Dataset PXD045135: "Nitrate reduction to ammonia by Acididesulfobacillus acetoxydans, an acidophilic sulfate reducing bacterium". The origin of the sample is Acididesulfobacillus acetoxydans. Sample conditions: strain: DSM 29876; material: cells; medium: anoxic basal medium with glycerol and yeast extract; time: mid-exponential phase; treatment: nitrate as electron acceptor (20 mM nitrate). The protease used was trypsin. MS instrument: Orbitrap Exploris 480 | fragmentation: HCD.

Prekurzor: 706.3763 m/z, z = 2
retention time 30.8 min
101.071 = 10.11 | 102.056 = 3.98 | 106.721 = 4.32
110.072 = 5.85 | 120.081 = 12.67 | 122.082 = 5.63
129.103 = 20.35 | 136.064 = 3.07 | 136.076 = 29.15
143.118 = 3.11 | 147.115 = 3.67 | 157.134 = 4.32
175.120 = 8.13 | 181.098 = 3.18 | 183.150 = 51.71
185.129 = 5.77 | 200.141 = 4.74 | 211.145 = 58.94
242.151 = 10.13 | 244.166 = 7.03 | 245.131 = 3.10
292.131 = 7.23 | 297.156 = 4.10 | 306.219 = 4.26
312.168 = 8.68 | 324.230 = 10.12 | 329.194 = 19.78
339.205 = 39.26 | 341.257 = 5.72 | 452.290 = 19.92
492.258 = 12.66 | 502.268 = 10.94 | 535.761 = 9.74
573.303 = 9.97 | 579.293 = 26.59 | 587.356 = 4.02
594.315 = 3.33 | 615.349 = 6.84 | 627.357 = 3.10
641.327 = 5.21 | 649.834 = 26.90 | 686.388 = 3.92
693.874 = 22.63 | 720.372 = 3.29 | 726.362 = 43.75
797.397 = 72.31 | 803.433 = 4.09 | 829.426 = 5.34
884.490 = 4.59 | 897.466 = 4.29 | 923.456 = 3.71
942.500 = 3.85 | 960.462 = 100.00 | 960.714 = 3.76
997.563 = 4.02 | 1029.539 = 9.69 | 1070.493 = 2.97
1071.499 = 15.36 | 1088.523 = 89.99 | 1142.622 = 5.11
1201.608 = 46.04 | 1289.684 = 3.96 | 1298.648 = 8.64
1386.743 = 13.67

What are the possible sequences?
LPIQYAFSYPGR
Confidence: near certain

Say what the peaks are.
960.462,y8
1088.523,y9
797.397,y7
211.145,b2
183.150,a2
1201.608,y10
726.362,y6
339.205,int PIQ
136.076,immonium Y
649.834,y11 2+
579.293,y5
452.290,b4
329.194,y3
1071.499,y9-NH3
120.081,immonium F
492.258,y4
502.268,int PIQY
242.151,int IQ
324.230,b3
101.071,immonium Q
573.303,int PIQYA
535.761,y9-H2O 2+
312.168,y3-NH3
1298.648,y11
175.120,y1
292.131,int QY
615.349,b5
641.327,y11-NH3 2+
306.219,b3-H2O
587.356,a5
686.388,b6
720.372,int PIQYAF
Apparently also in the isolation window: SAYQAGGVPFLSISDHTLTR [z=3] - y5 627.357, y7 829.426, y8 942.500, y9 1029.539, y10 1142.622, y11 1289.684, y12 1386.743